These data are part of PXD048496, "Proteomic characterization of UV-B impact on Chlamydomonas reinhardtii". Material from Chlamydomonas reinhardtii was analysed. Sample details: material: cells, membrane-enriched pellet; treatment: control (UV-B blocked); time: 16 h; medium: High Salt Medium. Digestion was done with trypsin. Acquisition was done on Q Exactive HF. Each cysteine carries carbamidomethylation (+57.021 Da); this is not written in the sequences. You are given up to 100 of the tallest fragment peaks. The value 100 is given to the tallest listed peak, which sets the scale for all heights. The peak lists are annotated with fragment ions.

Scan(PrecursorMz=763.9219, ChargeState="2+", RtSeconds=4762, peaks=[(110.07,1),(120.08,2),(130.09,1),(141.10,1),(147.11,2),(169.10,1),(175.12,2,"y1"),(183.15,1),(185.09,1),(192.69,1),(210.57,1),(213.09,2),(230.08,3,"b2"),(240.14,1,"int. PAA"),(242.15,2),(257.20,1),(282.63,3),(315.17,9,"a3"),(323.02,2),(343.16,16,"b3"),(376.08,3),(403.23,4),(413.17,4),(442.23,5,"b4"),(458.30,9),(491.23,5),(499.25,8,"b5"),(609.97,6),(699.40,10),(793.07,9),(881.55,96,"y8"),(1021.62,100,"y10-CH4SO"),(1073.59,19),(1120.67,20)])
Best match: (fo)-SNIVGM(ox)PAALLLQR
Posterior probability: 40%